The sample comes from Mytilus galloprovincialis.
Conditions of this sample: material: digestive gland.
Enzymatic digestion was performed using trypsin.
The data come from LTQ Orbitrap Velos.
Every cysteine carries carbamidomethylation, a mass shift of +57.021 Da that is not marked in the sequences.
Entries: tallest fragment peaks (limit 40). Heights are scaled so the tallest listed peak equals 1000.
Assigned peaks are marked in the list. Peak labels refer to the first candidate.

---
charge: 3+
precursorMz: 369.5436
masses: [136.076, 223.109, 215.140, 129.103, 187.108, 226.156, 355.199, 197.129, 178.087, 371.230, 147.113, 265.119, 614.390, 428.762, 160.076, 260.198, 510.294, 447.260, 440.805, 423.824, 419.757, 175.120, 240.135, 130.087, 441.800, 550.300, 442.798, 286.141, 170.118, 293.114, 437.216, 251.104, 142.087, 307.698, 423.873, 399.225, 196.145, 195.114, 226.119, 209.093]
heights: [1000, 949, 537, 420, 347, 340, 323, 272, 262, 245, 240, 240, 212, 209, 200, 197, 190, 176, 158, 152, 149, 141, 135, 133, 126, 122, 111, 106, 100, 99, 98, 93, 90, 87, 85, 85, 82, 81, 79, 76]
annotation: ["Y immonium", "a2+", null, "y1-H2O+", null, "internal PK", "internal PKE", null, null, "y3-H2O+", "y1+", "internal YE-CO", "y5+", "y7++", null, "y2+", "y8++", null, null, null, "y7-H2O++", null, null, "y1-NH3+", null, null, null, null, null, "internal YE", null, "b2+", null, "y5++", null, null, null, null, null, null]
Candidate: SYEIPKELK
ID confidence: 0.99
Mods: none
Formula: C51H83N11O16
Error: +6.4 ppm
Bonds covered: 5 of 8
From protein: CLIC N-terminal domain-containing protein (MGAL_10B092320A, A0A8B6C045)
Protein positions: 202-210
Precursor neutral mass: 1105.609 Da
Order not shown by the fragments: E3-I4, P5-E7